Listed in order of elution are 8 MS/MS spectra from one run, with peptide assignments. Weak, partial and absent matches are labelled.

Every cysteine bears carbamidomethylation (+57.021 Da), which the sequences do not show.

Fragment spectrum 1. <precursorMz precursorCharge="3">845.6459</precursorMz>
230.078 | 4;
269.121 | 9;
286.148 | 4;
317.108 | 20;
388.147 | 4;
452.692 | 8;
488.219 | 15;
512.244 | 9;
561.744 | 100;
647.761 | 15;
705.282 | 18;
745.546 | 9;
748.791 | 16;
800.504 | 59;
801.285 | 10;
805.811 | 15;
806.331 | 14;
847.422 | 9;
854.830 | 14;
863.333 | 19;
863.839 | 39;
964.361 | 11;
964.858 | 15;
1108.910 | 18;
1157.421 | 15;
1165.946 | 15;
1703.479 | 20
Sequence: ERPEHADSAEGDDSNDSDSSDNAD, probability 90%
Modified residues: none | Termini: one end was not made by the enzyme | Stretches of unproven order: E1-R2, P3-E4, H5-E10, G11-D12, S17-D18, S19-D21, A23-D24
Interpreted peaks: 230.078 [internal-ND], 269.121 [b2-NH3+], 286.148 [b2+], 317.108 [internal-DSN], 388.147 [internal-SDNA], 452.692 [b8-H2O++], 488.219 [b9-H2O++], 512.244 [b4+], 561.744 [b10++], 647.761 [b12++], 705.282 [b13++], 748.791 [b14++], 805.811 [b15++], 854.830 [b16-NH3++], 863.333 [b16++], 964.361 [b18++], 964.858 [b18++ isotope], 1108.910 [b21++], 1157.421 [b22-NH3++], 1165.946 [b22++]

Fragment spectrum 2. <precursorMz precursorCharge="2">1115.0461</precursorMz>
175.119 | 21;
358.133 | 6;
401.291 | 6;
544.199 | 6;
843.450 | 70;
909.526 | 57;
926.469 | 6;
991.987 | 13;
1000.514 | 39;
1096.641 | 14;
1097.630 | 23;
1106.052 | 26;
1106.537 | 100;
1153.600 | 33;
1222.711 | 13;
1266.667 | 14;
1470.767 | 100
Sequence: NDQADSKGFIEDSHANVLLR, probability 75%; else NDQADSKGFLEDSHANVLLR, probability 15%
Mass alone cannot separate the I and L versions.
Interpreted peaks (best match): 175.119 [y1+], 358.133 [b3+], 401.291 [y3+], 544.199 [b5+], 843.450 [y15++], 909.526 [y8+], 991.987 [y18-NH3++], 1000.514 [y18++], 1106.052 [parent-H2O++], 1106.537 [parent-NH3++], 1153.600 [y10+], 1266.667 [y11+], 1470.767 [y13+]

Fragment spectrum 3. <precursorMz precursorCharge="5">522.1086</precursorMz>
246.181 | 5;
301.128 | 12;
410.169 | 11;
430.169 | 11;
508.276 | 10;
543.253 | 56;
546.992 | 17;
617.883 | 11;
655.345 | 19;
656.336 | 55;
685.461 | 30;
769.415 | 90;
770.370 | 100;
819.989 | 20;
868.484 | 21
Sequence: LVRVEGDVVGAYLHGNKIGAVVVLK as its M+1 isotope, probability 35%; else LVRVEGDVVGAYLHGNKIGVAVVLK as its M+1 isotope, probability 25%; else other, probability 40%
Another sequence also explains some of the peaks.
Interpreted peaks (best match): 546.992 [y16+++], 617.883 [y12++], 685.461 [y7+], 769.415 [b7+], 819.989 [y16++], 868.484 [b8+]

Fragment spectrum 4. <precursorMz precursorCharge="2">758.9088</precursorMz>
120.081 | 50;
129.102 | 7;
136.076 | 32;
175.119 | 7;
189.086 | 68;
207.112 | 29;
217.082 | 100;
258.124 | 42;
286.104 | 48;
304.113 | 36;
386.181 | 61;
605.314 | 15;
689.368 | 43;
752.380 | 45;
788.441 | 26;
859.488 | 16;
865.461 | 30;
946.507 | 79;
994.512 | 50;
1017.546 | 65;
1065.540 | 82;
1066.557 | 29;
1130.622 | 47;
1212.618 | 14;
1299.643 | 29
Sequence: AWQLASAVWSAVAR as its M+1 isotope, probability 99%
Modified residues: none | Stretches of unproven order: A1-W2, W9-A13
Interpreted peaks: 175.119 [y1+], 258.124 [b2+], 386.181 [b3+], 689.368 [y6+], 788.441 [y7+], 859.488 [y8+], 946.507 [y9+], 1017.546 [y10+], 1130.622 [y11+]

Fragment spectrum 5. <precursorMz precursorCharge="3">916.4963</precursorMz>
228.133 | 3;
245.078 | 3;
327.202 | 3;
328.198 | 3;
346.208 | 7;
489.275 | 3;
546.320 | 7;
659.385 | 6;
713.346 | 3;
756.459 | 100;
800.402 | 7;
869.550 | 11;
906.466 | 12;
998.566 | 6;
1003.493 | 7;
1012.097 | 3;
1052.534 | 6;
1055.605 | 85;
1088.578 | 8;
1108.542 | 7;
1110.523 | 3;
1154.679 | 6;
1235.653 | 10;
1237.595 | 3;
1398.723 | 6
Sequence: GKFELANGGTLFLDEVGELPLTVQAK as its M+1 isotope, probability 90%
Modified residues: none | Stretches of unproven order: G1-L11, D14-E15, G17-E18, P20-L21, T22-V23, Q24-K26
Interpreted peaks: 228.133 [internal-VQ], 245.078 [internal-DE], 328.198 [y3-H2O+], 346.208 [y3+], 546.320 [y5+], 756.459 [y7+], 800.402 [b8-NH3+], 869.550 [y8+], 1055.605 [y10+], 1088.578 [b11+], 1154.679 [y11+], 1235.653 [b12+], 1398.723 [y13+]

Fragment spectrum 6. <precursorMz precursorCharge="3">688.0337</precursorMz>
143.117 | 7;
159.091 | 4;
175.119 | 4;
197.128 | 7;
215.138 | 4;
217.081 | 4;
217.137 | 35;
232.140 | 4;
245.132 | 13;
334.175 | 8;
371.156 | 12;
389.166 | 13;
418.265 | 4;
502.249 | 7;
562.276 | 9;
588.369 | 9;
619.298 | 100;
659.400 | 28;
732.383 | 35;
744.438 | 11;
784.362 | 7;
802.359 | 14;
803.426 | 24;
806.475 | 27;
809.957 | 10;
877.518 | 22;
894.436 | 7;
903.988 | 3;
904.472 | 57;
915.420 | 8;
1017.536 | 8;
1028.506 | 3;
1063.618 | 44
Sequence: TDTAIGENPVSVAFAAVSLAK as its M+1 isotope, probability 99%
Modified residues: none | Stretches of unproven order: T1-D2, T3-A4, G6-N8, P9-V10, S11-V12, F14-A15, A16-V17, S18-K21
Interpreted peaks: 217.081 [b2+], 371.156 [b4-H2O+], 389.166 [b4+], 418.265 [y4+], 502.249 [b5+], 588.369 [y6+], 802.359 [b8+], 806.475 [y8+], 877.518 [y9+], 1063.618 [y11+]

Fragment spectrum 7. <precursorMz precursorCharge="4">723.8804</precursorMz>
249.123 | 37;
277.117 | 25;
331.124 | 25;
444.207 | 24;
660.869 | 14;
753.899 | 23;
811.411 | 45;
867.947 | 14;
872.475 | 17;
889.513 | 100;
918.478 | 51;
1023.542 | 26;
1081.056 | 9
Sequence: FEAGVVKDPITIDADATVRDLFELTR as its M+1 isotope, probability 90%
Modified residues: none | Stretches of unproven order: F1-E2, A3-K7, P9-I10, A14-D15, A16-R26
Interpreted peaks: 249.123 [a2+], 277.117 [b2+], 660.869 [y11++], 753.899 [y13++], 811.411 [y14++], 867.947 [y15++], 872.475 [y24+++], 918.478 [y16++], 1023.542 [y18++], 1081.056 [y19++]

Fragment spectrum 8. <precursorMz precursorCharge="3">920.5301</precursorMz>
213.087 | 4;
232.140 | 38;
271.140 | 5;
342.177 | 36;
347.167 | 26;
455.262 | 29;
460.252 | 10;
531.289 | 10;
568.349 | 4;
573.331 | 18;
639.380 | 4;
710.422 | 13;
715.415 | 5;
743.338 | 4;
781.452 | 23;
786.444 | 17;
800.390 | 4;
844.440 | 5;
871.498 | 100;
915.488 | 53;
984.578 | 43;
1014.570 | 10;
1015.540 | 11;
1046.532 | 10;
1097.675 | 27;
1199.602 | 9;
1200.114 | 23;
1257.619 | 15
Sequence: AAQAILAAAGQGVIEAQVLLGQILLDGR, probability 60%; else AAQAILAAAGQGVVEAQLLLGQILLDGR, probability 30%
Another sequence also explains some of the peaks.
Interpreted peaks (best match): 232.140 [y2+], 271.140 [b3+], 342.177 [b4+], 347.167 [y3+], 455.262 [b5+], 460.252 [y4+], 568.349 [b6+], 573.331 [y5+], 639.380 [b7+], 710.422 [b8+], 781.452 [b9+], 871.498 [y8+], 984.578 [y9+], 1097.675 [y10+]

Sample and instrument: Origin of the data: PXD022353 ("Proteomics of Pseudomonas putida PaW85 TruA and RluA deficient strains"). Sample species: Pseudomonas putida KT2440. Experimental condition: strain: PaW85 (KT2440 isogenic); material: whole cells; genotype: rluA deletion; medium: M9 glucose + casamino acids; time: mid-log phase. enzyme=trypsin. MS/MS acquired on LTQ Orbitrap XL.